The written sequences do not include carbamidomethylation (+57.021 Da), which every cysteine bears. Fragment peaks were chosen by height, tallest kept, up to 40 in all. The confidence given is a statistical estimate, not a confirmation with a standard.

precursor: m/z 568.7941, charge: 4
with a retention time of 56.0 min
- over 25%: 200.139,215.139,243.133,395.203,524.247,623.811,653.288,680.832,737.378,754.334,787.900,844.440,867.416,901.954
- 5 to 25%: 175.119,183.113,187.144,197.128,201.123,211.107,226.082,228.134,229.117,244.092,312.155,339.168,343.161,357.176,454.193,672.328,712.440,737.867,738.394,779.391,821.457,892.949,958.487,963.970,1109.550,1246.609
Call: LENLDLTLNHK[GG]ITEEGYR [firm]
Elemental formula: C98H158N28O34
Calculated mass: 2271.1495 Da
Matched intensity: 91%
Taxon: Mus musculus
Observed mass: 2271.147 Da
Order taken from the database: L1-E2, G16-Y17
Fragment matches: y1 at 175.12; internal NL-CO at 200.14; internal LD-CO at 201.12; a2 at 215.14; internal EN-H2O at 226.08; internal NL at 228.13; internal LD at 229.12; b2 at 243.13; internal EN at 244.09; b3-H2O at 339.17; internal NLD at 343.16; b3 at 357.18; y3 at 395.20; y4 at 524.25; y9 2+ at 623.81; y5 at 653.29; y10-NH3 2+ at 672.33; y10 2+ at 680.83; y11 2+ at 737.38; y6 at 754.33; y12-NH3 2+ at 779.39; y12 2+ at 787.90; y13 2+ at 844.44; y7 at 867.42; y14-H2O 2+ at 892.95; y14 2+ at 901.95; y15 2+ at 958.49; y8 at 1109.55; y9 at 1246.61

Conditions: This one is from Mus musculus. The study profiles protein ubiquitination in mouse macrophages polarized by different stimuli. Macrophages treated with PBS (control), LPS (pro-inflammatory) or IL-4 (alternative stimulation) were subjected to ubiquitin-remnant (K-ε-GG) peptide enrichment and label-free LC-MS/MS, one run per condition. Sample conditions: material: macrophages; treatment: vehicle (PBS); extract: K-ε-GG ubiquitin remnant peptide enrichment. The sample was digested using trypsin. Recorded with HCD fragmentation (instrument: Q Exactive).